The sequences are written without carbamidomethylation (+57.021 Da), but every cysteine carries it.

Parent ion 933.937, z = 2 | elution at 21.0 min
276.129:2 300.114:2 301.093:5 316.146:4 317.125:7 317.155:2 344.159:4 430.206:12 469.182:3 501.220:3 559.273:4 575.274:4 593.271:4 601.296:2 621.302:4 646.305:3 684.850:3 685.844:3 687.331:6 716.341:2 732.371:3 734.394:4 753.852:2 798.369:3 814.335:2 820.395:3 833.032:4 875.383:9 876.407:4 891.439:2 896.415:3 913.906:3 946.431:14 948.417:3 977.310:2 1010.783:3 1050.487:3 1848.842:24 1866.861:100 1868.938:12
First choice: W[+15.9949]NLYQSIAGMGADKPAE (medium, 75%); or something unlisted (very low, 25%)
Precursor neutral mass: 1865.859 Da
Fragment ions:
276.129 2 n/a
300.114 2 n/a
301.093 5 n/a
316.146 4 n/a
317.125 7 b2
317.155 2 n/a
344.159 4 n/a
430.206 12 b3
469.182 3 n/a
501.220 3 n/a
559.273 4 y5
575.274 4 n/a
593.271 4 b4
601.296 2 n/a
621.302 4 n/a
646.305 3 n/a
684.850 3 n/a
685.844 3 n/a
687.331 6 y7
716.341 2 n/a
732.371 3 n/a
734.394 4 n/a
753.852 2 n/a
798.369 3 n/a
814.335 2 n/a
820.395 3 n/a
833.032 4 n/a
875.383 9 n/a
876.407 4 n/a
891.439 2 n/a
896.415 3 n/a
913.906 3 n/a
946.431 14 y10
948.417 3 n/a
977.310 2 n/a
1010.783 3 n/a
1050.487 3 n/a
1848.842 24 n/a
1866.861 100 parent
1868.938 12 n/a

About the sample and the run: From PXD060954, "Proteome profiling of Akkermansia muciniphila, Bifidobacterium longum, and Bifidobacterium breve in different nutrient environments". The sample was sourced from Akkermansia muciniphila ATCC BAA-835. Experimental condition: strain: ATCC BAA-835; treatment: monoculture; medium: BHI base medium; material: cell pellet; time: 24 h. Protein digestion was performed with trypsin. Measurements were performed with timsTOF Pro as the instrument.